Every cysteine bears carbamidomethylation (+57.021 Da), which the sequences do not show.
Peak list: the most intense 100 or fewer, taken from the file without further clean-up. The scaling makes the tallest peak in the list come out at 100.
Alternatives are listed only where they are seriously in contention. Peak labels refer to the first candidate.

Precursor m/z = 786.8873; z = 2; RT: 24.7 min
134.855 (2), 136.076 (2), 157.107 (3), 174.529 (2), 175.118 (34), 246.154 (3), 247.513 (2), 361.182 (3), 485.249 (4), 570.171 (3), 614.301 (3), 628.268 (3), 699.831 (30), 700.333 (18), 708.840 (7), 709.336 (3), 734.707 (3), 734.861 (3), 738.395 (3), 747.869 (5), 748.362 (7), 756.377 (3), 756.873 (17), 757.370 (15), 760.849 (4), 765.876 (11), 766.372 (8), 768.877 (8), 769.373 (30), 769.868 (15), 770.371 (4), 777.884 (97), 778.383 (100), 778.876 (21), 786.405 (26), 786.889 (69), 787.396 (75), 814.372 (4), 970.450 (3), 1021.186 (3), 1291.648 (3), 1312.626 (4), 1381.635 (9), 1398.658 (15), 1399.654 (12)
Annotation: y1 +R 175.12; y3 +AD 361.18; y12++ 708.84; b4 485.25; b5 +E 614.30; b7 +AE 814.37; b12 1398.66; b12++ 699.83; y1-H2O 157.11; b12-NH3 1381.64; parent-H2O++ 777.88; parent++ 786.89; b12++ isotope 700.33; y12++ isotope 709.34; parent-H2O++ isotope 778.38; parent++ isotope 787.40; b12 isotope 1399.65
First choice: RAQEEAERLEADR, probability 0.99
Theoretical neutral mass: 1571.7652 Da
Precursor error: -3.3 ppm
Matched intensity: 70%
Bonds covered: 6 of 12
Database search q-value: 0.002
Organism: Homo sapiens
Measured neutral mass: 1571.760 Da
Order taken from the database: A2-E4, A6-E7, R8-E10, A11-D12

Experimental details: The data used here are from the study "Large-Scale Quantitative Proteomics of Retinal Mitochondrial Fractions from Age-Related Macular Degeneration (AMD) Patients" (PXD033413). The analysed material came from Homo sapiens. Sample conditions: material: retinal pigment epithelium, organelle-enriched fraction; clinical group: early AMD (Minnesota Grading System stage 2). The digesting enzyme was trypsin. The experiment used Orbitrap Fusion Lumos as its mass spectrometer.